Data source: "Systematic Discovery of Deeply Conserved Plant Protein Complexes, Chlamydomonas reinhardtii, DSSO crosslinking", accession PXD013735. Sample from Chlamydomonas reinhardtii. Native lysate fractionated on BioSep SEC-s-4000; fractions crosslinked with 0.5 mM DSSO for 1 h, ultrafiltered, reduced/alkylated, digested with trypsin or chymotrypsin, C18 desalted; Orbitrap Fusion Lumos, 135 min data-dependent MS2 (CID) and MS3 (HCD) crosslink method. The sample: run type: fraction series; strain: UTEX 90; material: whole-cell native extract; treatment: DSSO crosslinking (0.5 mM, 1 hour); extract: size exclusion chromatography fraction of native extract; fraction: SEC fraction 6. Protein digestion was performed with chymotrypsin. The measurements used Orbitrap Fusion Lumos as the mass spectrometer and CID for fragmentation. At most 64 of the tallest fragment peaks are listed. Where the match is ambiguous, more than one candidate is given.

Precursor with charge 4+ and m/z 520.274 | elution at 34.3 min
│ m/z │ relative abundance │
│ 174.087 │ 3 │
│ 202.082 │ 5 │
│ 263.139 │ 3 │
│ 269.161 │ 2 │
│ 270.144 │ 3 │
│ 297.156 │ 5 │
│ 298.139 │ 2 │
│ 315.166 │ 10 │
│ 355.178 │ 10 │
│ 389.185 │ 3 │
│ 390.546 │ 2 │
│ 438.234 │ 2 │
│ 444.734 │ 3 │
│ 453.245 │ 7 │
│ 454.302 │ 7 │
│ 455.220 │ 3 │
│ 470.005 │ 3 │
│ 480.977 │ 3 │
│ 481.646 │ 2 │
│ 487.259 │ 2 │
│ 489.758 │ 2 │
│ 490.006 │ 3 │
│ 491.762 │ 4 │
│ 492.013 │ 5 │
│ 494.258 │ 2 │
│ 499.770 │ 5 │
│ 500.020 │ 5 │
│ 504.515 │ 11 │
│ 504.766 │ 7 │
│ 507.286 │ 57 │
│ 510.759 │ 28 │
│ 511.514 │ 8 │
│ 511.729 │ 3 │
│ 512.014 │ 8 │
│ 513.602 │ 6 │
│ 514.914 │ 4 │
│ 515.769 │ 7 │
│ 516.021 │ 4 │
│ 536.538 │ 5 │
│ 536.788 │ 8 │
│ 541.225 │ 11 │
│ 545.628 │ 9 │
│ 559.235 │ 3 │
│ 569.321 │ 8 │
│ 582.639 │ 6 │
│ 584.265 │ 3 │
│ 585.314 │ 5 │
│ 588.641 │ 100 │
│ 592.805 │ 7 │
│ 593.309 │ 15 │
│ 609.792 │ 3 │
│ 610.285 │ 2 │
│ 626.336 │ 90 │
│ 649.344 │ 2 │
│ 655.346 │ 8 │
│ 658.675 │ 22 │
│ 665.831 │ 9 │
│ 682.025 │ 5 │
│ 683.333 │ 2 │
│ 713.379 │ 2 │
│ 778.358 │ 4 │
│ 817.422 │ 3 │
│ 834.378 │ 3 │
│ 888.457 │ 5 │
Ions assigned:
174.087  a2
202.082  b2
269.161  y4²⁺
297.156  b3-H2O
298.139  b3-NH3
315.166  b3
470.005  y16⁴⁺
491.762  b9²⁺
507.286  y13³⁺
515.769  precursor-H2O⁴⁺
516.021  precursor-NH3⁴⁺
541.225  b5-H2O
545.628  y14³⁺
559.235  b5
588.641  y15³⁺
626.336  y16³⁺
655.346  y17³⁺
Proposed sequence: NSIEDPVVKQNLM[+15.9949]GKSRF
How sure: fairly high
Chemical formula: C89H148N26O29S | Intensity explained: 55% | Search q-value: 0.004 | Protein: Photosystem II protein PSBR, chloroplastic (PSBR, A0A2K3DMP5) | Protein positions: 42-59 | Taxon: Chlamydomonas reinhardtii | Precursor neutral mass: 2077.067 Da